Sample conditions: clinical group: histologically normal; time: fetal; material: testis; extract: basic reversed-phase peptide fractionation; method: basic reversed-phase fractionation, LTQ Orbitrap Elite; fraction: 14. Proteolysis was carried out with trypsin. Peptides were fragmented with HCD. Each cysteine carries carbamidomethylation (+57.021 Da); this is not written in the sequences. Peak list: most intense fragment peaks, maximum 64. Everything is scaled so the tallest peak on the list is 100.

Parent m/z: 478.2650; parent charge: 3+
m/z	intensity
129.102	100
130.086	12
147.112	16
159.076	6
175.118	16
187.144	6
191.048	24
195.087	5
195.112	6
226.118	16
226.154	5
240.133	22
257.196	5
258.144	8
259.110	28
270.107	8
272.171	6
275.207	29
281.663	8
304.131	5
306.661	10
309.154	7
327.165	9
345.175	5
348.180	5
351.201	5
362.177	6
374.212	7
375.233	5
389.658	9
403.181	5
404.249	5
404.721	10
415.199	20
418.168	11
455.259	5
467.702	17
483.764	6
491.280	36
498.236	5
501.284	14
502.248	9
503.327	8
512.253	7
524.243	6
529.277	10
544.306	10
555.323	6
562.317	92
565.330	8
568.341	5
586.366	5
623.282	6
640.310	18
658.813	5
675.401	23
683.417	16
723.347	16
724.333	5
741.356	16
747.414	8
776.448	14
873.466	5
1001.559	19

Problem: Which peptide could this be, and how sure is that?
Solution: [Carbamyl]-M[Oxidation]IKPQTLASEKK (confidence 0.99)

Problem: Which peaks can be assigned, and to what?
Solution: y1 = 147.112; y2 = 275.207; y3 = 404.249; y4 = 491.280; y5 = 562.317; y5(2+) = 281.663; y6 = 675.401; y7 = 776.448; y9 = 1001.559; y9(2+) = 501.284; y10(2+) = 565.330; b1 = 191.048; b2 = 304.131; b4 = 529.277; y1-18 = 129.102; y1-17 = 130.086; y2-18 = 257.196; y5-18 = 544.306; b2-64 = 240.133; b3-17 = 415.199; b4-17 = 512.253; b5-17 = 640.310; b6-17 = 741.356; internal AS = 159.076; internal PQ = 226.118; internal KP = 226.154; internal EK = 258.144; internal PQT-18 = 309.154; internal PQT = 327.165; internal SEK = 345.175; internal KPQT = 455.259

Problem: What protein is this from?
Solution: Peroxiredoxin-like 2A (PRXL2A, Q9BRX8), residues 218 to 229.

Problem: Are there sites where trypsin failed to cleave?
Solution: 1 altogether: after K11.

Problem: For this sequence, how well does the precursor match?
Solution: The m/z should be 478.2658 in theory, so the error is -1.7 ppm.